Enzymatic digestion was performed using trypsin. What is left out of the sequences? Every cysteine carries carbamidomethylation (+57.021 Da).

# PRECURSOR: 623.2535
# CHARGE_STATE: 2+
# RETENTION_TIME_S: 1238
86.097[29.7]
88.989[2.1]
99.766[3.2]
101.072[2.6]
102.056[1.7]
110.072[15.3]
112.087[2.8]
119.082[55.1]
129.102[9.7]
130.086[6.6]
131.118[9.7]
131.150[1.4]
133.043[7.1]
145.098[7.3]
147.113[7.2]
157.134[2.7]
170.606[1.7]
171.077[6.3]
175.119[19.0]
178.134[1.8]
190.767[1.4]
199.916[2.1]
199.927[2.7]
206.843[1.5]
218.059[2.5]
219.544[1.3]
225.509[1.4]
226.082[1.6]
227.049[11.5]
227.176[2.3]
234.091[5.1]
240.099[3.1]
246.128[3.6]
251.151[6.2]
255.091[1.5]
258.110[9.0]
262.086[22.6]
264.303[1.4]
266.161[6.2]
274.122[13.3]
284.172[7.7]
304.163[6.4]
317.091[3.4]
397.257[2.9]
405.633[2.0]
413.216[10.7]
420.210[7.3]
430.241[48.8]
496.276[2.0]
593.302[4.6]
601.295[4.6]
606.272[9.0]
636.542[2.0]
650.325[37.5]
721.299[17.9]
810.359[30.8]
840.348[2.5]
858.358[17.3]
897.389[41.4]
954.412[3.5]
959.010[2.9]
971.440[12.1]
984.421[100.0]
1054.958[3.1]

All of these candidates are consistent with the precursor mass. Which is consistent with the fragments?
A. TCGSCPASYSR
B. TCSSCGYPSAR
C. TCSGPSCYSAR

TCSSCGYPSAR, candidate B. b and y ions that find a matching peak: 3 for A, 8 for B and 4 for C.

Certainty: 0.99
Ion assignments: 112.087 is immonium R-NH3, 133.043 is immonium C(cam), 175.119 is y1, 218.059 is int. CG, 234.091 is a2, 262.086 is b2, 413.216 is y4-NH3, 430.241 is y4, 593.302 is y5, 650.325 is y6, 810.359 is y7, 897.389 is y8, 984.421 is y9
Apparently also in the isolation window: ICLHDGESGEK (2+, m/z 622.78): 147.113 is y1, 274.122 is b2, 420.210 is y4, 606.272 is y6, 721.299 is y7, 858.358 is y8, 971.440 is y9